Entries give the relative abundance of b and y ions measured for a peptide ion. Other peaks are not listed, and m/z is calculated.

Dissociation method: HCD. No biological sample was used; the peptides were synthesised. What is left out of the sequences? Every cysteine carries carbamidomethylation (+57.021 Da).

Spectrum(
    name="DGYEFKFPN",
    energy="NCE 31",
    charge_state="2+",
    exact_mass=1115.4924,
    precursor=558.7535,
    peaks={133.061: (90, "y1"), 173.056: (80, "b2"), 230.114: (999, "y2"), 336.119: (250, "b3"), 377.182: (440, "y3"), 465.162: (120, "b4"), 472.729: (30, "y7 2+"), 505.277: (230, "y4"), 612.230: (60, "b5"), 652.345: (450, "y5"), 740.325: (30, "b6"), 781.388: (260, "y6"), 887.393: (240, "b7"), 944.451: (20, "y7")}
)

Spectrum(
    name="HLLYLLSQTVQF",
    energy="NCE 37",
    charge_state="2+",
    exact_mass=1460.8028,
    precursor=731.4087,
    peaks={166.086: (400, "y1"), 251.150: (619, "b2"), 294.145: (250, "y2"), 364.234: (400, "b3"), 377.237: (60, "b6 2+"), 393.213: (20, "y3"), 420.753: (60, "b7 2+"), 527.298: (539, "b4"), 535.306: (30, "b9 2+"), 640.382: (999, "b5"), 753.466: (609, "b6"), 840.498: (140, "b7"), 968.556: (80, "b8"), 1069.604: (60, "b9")}
)

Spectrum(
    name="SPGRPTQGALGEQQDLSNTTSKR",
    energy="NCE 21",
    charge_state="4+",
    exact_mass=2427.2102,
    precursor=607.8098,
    peaks={362.690: (200, "b7 2+"), 426.720: (400, "b9 2+"), 483.262: (500, "b10 2+"), 526.269: (200, "y14 3+"), 639.326: (100, "y11 2+"), 703.847: (100, "y12 2+"), 732.358: (999, "y13 2+"), 748.716: (599, "y21 3+"), 781.395: (100, "b8"), 788.900: (500, "y14 2+"), 852.432: (100, "b9"), 852.929: (300, "y16 2+")}
)

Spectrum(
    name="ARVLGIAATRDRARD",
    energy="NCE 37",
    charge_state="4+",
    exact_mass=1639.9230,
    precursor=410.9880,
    peaks={134.045: (20, "y1"), 228.146: (300, "b2"), 259.146: (140, "y4 2+"), 290.146: (20, "y2"), 316.659: (20, "y5 2+"), 320.837: (20, "y8 3+"), 327.214: (250, "b3"), 344.516: (110, "y9 3+"), 361.183: (50, "y3"), 401.218: (60, "y11 3+"), 438.913: (60, "y12 3+"), 440.298: (70, "b4"), 471.936: (20, "y13 3+"), 480.752: (40, "y8 2+"), 497.319: (999, "b5"), 516.271: (90, "y9 2+"), 517.284: (50, "y4"), 562.830: (40, "b11 2+"), 572.813: (10, "y10 2+"), 601.323: (40, "y11 2+"), 610.404: (110, "b6"), 657.865: (20, "y12 2+"), 681.441: (20, "b7")}
)

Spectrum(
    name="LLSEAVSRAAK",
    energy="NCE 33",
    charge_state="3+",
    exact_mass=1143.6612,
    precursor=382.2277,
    peaks={147.113: (220, "y1"), 218.150: (50, "y2"), 227.175: (90, "b2"), 289.187: (40, "y3"), 316.198: (50, "y6 2+"), 351.716: (140, "y7 2+"), 416.238: (70, "y8 2+"), 445.288: (40, "y4"), 459.754: (180, "y9 2+"), 516.296: (50, "y10 2+"), 532.320: (599, "y5"), 631.389: (509, "y6"), 702.426: (999, "y7"), 831.468: (150, "y8"), 918.500: (150, "y9")}
)

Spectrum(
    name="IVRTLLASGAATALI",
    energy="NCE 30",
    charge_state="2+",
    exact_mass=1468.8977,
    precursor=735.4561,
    peaks={132.102: (115, "y1"), 213.160: (38, "b2"), 245.186: (615, "y2"), 316.223: (38, "y3"), 369.261: (58, "b3"), 427.777: (38, "b8 2+"), 456.287: (365, "b9 2+"), 491.806: (749, "b10 2+"), 527.324: (384, "b11 2+"), 577.848: (461, "b12 2+"), 583.393: (135, "b5"), 613.367: (154, "b13 2+"), 678.914: (38, "y14 2+"), 696.477: (288, "b6"), 767.514: (403, "b7"), 854.546: (192, "b8"), 911.567: (230, "b9"), 982.604: (403, "b10"), 1053.641: (346, "b11"), 1154.689: (269, "b12"), 1225.726: (999, "b13"), 1257.753: (38, "y13"), 1338.810: (77, "b14")}
)

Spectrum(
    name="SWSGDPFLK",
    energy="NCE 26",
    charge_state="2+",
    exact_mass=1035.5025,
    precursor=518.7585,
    peaks={147.113: (30, "y1"), 260.197: (20, "y2"), 274.119: (420, "b2"), 361.151: (20, "b3"), 475.243: (20, "y8 2+"), 504.318: (260, "y4"), 619.345: (10, "y5"), 676.366: (120, "y6"), 763.398: (999, "y7")}
)

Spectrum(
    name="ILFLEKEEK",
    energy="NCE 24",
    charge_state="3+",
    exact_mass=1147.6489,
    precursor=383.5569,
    peaks={147.113: (70, "y1"), 227.175: (120, "b2"), 276.155: (100, "y2"), 331.671: (10, "y5 2+"), 374.244: (30, "b3"), 388.213: (140, "y6 2+"), 405.198: (40, "y3"), 461.748: (999, "y7 2+"), 518.290: (859, "y8 2+"), 533.293: (100, "y4"), 662.336: (340, "y5"), 775.420: (430, "y6"), 922.488: (80, "y7")}
)

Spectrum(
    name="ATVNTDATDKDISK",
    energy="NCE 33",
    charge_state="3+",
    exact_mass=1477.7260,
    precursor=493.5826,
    peaks={147.113: (170, "y1"), 173.092: (460, "b2"), 234.145: (310, "y2"), 347.229: (210, "y3"), 403.716: (50, "y7 2+"), 439.235: (150, "y8 2+"), 462.256: (120, "y4"), 496.748: (160, "y9 2+"), 547.272: (500, "y10 2+"), 590.351: (170, "y5"), 604.294: (999, "y11 2+"), 653.828: (500, "y12 2+"), 704.352: (100, "y13 2+"), 705.378: (140, "y6"), 806.425: (240, "y7"), 877.463: (260, "y8"), 992.490: (290, "y9"), 1093.537: (200, "y10"), 1207.580: (70, "y11")}
)

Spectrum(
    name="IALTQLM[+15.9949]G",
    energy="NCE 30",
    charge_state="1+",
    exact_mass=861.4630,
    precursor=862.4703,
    peaks={185.128: (509, "b2"), 223.075: (669, "y2"), 298.213: (490, "b3"), 336.159: (999, "y3"), 399.260: (370, "b4"), 464.217: (170, "y4"), 527.319: (929, "b5"), 565.265: (390, "y5"), 640.403: (380, "b6"), 678.349: (90, "y6"), 749.386: (190, "y7"), 787.438: (80, "b7")}
)

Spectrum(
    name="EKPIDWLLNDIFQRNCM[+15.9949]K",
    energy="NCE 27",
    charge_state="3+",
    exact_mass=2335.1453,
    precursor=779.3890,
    peaks={258.145: (35, "b2"), 468.282: (12, "b4"), 556.771: (59, "y8 2+"), 583.309: (24, "b5"), 671.306: (24, "y10 2+"), 727.848: (82, "y11 2+"), 784.390: (82, "y12 2+"), 852.381: (12, "y6"), 877.429: (153, "y13 2+"), 934.943: (223, "y14 2+"), 991.485: (59, "y15 2+"), 999.450: (24, "y7"), 1040.011: (999, "y16 2+"), 1112.534: (24, "y8"), 1341.604: (24, "y10"), 1454.688: (12, "y11")}
)

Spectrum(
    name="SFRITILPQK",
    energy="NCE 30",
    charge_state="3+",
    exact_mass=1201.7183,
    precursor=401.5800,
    peaks={147.113: (50, "y1"), 186.616: (80, "y3 2+"), 243.158: (20, "y4 2+"), 275.171: (110, "y2"), 303.174: (60, "b5 2+"), 372.224: (999, "y3"), 391.209: (140, "b3"), 484.816: (70, "y8 2+"), 485.308: (260, "y4"), 504.293: (70, "b4"), 558.350: (40, "y9 2+"), 598.392: (50, "y5"), 605.341: (400, "b5"), 718.425: (549, "b6"), 831.509: (30, "b7")}
)

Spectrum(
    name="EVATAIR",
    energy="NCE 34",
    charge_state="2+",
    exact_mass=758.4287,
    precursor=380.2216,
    peaks={175.119: (529, "y1"), 229.118: (80, "b2"), 230.648: (30, "y4 2+"), 288.203: (230, "y2"), 359.240: (539, "y3"), 460.288: (549, "y4"), 531.325: (999, "y5"), 630.393: (30, "y6")}
)

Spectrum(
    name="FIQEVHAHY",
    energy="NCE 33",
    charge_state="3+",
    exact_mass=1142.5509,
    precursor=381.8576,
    peaks={182.081: (789, "y1"), 261.160: (50, "b2"), 264.122: (280, "y4 2+"), 313.656: (90, "y5 2+"), 319.140: (999, "y2"), 390.177: (420, "y3"), 527.236: (310, "y4"), 626.305: (200, "y5"), 755.347: (190, "y6"), 883.406: (60, "y7")}
)